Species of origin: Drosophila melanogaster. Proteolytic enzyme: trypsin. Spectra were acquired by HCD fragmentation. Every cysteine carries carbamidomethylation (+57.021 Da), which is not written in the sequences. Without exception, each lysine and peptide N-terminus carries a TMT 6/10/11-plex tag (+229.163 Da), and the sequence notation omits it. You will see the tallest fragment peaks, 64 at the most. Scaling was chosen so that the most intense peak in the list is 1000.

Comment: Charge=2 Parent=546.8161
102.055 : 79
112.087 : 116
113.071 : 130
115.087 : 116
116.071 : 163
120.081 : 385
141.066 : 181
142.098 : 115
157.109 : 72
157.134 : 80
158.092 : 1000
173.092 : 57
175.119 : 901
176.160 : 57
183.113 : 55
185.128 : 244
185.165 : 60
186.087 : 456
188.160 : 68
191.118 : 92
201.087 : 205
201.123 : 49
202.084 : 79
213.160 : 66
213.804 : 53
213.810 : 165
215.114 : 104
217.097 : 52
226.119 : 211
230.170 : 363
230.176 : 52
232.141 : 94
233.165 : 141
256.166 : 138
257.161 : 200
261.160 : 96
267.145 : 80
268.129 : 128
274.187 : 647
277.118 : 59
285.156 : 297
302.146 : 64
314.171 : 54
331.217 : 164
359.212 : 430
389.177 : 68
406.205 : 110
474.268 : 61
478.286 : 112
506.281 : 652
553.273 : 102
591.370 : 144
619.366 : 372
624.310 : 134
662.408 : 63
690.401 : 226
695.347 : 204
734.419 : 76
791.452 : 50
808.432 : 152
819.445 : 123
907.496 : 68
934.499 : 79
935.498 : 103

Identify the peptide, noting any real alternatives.
EFIAEVR, probability 0.99

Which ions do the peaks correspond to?
102.06 Imm-E | 112.09 Imm-R-NH3 | 120.08 Imm-F | 157.11 y1-H2O | 157.13 int(IA-CO) | 158.09 y1-NH3 | 173.09 int(AE-CO) | 175.12 y1 | 185.13 int(IA) | 201.09 int(AE) | 230.17 cleaved tag | 233.17 int(FI-CO) | 257.16 y2-NH3 | 261.16 int(FI) | 274.19 y2 | 314.17 int(IAE) | 331.22 a1 | 359.21 b1 | 474.27 y4 | 478.29 a2 | 506.28 b2 | 591.37 a3 | 619.37 b3 | 662.41 a4 | 690.40 b4 | 734.42 y6 | 791.45 a5 | 819.45 b5